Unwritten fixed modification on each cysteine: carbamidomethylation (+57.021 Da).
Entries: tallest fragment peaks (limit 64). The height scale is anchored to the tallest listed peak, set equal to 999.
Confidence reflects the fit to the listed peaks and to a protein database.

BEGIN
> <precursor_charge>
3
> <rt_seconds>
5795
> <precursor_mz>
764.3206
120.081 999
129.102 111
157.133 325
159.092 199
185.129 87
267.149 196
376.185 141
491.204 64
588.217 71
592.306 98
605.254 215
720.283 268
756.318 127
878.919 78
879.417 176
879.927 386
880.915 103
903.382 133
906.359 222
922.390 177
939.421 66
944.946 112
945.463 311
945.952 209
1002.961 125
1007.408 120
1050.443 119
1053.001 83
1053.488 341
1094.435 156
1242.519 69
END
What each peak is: 120.081 (Imm-F), 720.283 (y6), 906.359 (y7), 605.254 (y5), 159.092 (Imm-W), 267.149 (a2), 922.390 (b8), 1094.435 (y9), 376.185 (y3), 1007.408 (y8), 1050.443 (b9), 129.102 (y1-H2O), 588.217 (y5-NH3), 491.204 (y4)
Peptide call: FFTSHNGMQFSTWDNDNDK
Match probability: 99%
Modified residues: none
Molecular formula: C100H135N27O34S
Calculated monoisotopic mass: 2289.9385 Da
Bond coverage: 9 of 18
Protein: Fibrinogen gamma chain (FGG, P02679)

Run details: Sample species: Homo sapiens. The sample: material: L-PRF conditioned medium; extract: conditioned medium, 3 kDa ultrafiltration. Protease used: trypsin. Run on LTQ Orbitrap Elite, fragmented with HCD.